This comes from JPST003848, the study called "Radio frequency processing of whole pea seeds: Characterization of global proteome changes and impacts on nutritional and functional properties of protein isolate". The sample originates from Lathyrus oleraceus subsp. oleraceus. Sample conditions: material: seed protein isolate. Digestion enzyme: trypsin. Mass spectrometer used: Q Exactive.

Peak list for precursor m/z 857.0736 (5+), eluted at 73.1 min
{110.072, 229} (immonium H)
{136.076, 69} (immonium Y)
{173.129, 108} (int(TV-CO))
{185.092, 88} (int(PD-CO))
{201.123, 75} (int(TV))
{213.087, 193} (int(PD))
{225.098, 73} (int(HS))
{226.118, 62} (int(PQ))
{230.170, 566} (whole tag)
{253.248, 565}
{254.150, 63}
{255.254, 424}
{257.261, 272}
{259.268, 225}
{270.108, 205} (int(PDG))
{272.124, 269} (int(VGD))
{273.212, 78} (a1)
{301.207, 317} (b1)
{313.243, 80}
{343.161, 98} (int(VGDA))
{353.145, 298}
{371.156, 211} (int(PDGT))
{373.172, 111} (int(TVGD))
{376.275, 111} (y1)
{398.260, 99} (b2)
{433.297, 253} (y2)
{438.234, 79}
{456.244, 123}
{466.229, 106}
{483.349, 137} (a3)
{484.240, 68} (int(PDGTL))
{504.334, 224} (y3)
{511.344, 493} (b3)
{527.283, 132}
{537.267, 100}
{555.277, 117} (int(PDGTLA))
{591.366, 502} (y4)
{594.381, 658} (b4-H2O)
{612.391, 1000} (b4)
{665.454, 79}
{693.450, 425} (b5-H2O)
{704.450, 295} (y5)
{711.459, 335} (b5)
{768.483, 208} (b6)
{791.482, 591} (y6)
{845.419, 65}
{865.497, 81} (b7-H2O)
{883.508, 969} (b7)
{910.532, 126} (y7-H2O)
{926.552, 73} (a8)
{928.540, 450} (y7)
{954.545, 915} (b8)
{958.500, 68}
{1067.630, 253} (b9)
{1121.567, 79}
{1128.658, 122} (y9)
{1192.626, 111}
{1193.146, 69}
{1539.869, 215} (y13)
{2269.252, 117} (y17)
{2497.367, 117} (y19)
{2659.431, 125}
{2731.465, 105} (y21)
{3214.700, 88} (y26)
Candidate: (tmt)-APITVGDAIPDGTLAYLDEENK(tmt)PQSVSIHSLSAGK(tmt) - 99%
Modified residues: a TMT 6/10/11-plex tag on the N-terminus, a TMT 6/10/11-plex tag on K22 and a TMT 6/10/11-plex tag on K35; Chemical formula: C181[13C]12H313N44[15N]3O61; Monoisotopic mass: 4280.3149 Da; Error: +3.9 ppm; Share of listed intensity explained: 80%; Species: Pisum sativum